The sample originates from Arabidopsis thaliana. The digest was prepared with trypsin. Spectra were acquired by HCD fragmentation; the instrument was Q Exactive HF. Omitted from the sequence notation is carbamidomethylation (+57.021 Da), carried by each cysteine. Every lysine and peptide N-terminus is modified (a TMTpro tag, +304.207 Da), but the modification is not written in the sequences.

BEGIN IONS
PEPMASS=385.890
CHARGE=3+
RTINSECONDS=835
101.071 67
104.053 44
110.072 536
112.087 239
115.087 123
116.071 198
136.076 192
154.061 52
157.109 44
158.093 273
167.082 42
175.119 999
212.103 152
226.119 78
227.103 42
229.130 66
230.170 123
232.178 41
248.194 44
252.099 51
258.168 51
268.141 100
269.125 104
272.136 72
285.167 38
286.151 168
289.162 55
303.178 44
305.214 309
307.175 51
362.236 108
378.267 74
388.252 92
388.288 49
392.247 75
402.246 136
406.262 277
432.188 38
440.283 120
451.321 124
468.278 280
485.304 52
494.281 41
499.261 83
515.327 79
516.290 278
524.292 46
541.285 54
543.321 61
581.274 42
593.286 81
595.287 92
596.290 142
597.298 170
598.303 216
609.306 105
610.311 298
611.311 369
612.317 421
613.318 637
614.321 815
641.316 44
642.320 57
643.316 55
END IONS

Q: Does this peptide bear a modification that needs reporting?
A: No, none.

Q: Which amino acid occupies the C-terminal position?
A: R, arginine.

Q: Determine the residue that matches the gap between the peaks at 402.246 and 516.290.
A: A difference of 114.044 is observed; it matches asparagine (N), residue mass 114.043.

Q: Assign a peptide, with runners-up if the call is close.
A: THPNINR
Certainty: 99%

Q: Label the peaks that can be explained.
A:
* 175.119 = y1
* 289.162 = y2
* 402.246 = y3
* 516.290 = y4
* 307.175 = y5(2+)
* 406.262 = b1
* 543.321 = b2
* 157.109 = y1-18
* 158.093 = y1-17
* 272.136 = y2-17
* 499.261 = y4-17
* 378.267 = a1
* 515.327 = a2
* 110.072 = imm. H
* 112.087 = imm. R-17
* 305.214 = intact tag

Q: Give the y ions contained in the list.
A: y1, y2, y3, y4 and y5.

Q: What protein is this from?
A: Coatomer subunit delta (At5g05010, Q93Y22), residues 340 to 346 (not unique: other genes encoding it, 1).